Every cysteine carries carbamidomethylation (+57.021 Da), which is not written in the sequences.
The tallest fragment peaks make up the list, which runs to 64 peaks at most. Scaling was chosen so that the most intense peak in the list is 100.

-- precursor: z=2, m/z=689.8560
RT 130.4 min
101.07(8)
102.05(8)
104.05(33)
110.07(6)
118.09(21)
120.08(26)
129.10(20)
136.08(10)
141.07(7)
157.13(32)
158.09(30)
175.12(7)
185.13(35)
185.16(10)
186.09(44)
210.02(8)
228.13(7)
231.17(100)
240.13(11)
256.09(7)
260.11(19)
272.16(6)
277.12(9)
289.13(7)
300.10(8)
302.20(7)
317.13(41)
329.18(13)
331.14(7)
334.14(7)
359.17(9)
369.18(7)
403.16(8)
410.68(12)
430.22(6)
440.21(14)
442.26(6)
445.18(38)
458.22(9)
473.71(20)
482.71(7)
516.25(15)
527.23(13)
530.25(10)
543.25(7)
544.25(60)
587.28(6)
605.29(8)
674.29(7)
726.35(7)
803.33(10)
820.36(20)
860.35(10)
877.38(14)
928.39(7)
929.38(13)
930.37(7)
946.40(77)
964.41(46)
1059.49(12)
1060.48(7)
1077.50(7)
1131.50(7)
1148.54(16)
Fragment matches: 101.07 (Imm-Q), 102.05 (Imm-E), 104.05 (Imm-M), 118.09 (y1), 120.08 (Imm-F), 157.13 (int(LA-CO)), 158.09 (a2), 185.13 (int(LA)), 186.09 (b2), 228.13 (int(QV)), 231.17 (y2), 260.11 (int(MQ)), 272.16 (int(SLA)), 277.12 (int(FE)), 289.13 (a3), 300.10 (b3-NH3), 302.20 (y3), 317.13 (b3), 329.18 (int(GSLA)), 331.14 (int(AMQ)), 359.17 (int(MQV)), 445.18 (b4), 527.23 (b5-NH3), 544.25 (b5), 674.29 (b6-NH3), 803.33 (b7-NH3), 820.36 (b7), 860.35 (b8-NH3), 877.38 (b8), 946.40 (b9-H2O), 964.41 (b9), 1059.49 (b10-H2O), 1060.48 (b10-NH3), 1077.50 (b10), 1131.50 (b11-NH3), 1148.54 (b11)
Peptide: NAMQVFEGSLALV
Conf.: 0.99
Lower-ranked matches: none in contention
PTMs: none; Formula: C61H99N15O19S; Theoretical neutral mass: 1377.6962 Da; Error: +0.9 ppm

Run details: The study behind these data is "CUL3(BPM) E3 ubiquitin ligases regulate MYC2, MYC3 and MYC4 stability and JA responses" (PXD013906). Species: Arabidopsis thaliana. Conditions of this sample: material: seedlings; genotype: 35S:GFP-BPM6 overexpression; extract: co-immunoprecipitation. Digestion of the proteins employed trypsin. Instrument of acquisition: Q Exactive.